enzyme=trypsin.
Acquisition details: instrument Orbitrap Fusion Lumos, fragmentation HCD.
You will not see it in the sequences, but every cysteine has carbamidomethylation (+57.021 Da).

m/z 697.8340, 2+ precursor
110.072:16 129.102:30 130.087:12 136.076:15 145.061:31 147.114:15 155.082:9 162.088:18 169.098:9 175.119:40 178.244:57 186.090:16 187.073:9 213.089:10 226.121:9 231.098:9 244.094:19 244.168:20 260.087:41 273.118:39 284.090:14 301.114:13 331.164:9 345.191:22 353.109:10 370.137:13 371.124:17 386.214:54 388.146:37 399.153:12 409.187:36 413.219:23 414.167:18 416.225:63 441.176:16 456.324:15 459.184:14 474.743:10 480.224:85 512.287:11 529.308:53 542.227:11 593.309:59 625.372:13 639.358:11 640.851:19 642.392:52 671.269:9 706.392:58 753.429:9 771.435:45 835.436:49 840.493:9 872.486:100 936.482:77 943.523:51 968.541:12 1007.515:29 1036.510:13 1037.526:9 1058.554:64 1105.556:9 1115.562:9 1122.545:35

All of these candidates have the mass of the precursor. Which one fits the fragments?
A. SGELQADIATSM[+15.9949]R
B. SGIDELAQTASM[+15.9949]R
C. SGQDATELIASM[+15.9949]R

Choose C, SGQDATELIASM[+15.9949]R.

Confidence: firm
Interpreted peaks:
b2: 145.061
y1: 175.119
b3: 273.118
GQD internal: 301.114
b4-18: 370.137
b4-17: 371.124
b4: 388.146
y3: 409.187
y4-64: 416.225
b5-18: 441.176
b5: 459.184
y4: 480.224
y5-64: 529.308
y5: 593.309
y6-64: 642.392
b7-18: 671.269
y6: 706.392
y7-64: 771.435
y7: 835.436
y8-64: 872.486
y8: 936.482
y9-64: 943.523
y9: 1007.515
y10-64: 1058.554
y10: 1122.545